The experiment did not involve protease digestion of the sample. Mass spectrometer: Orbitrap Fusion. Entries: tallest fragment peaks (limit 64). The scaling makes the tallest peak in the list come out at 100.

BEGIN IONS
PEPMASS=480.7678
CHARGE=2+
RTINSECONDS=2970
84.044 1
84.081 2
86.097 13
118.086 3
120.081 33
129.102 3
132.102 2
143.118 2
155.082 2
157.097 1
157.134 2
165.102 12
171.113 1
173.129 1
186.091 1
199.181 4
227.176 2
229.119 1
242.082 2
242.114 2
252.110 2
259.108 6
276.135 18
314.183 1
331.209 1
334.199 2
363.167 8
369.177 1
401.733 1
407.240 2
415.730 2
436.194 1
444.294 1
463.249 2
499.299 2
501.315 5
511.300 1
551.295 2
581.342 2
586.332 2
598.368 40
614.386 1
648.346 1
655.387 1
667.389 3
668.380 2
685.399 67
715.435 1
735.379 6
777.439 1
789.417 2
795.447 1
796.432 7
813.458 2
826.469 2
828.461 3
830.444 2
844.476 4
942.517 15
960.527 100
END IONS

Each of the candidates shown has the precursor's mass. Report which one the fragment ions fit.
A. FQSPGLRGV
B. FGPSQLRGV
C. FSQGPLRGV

A; FQSPGLRGV. Matches (b and y ions) = 9 for A, 5 for B and 7 for C.

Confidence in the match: confident, 99%
What each peak is:
84.044  Q-NH3 immonium
86.097  L/I immonium
118.086  y(1)
120.081  F immonium
143.118  int. GL-CO
155.082  int. PG
157.097  y(2)-H2O
171.113  int. GL
242.114  int. SPG
259.108  b(2)-NH3
276.135  b(2)
314.183  y(3)-NH3
331.209  y(3)
334.199  y(7)-H2O^2+
363.167  b(3)
444.294  y(4)
501.315  y(5)
581.342  y(6)-NH3
598.368  y(6)
667.389  y(7)-H2O
668.380  y(7)-NH3
685.399  y(7)
795.447  y(8)-H2O
796.432  y(8)-NH3
813.458  y(8)
960.527  precursor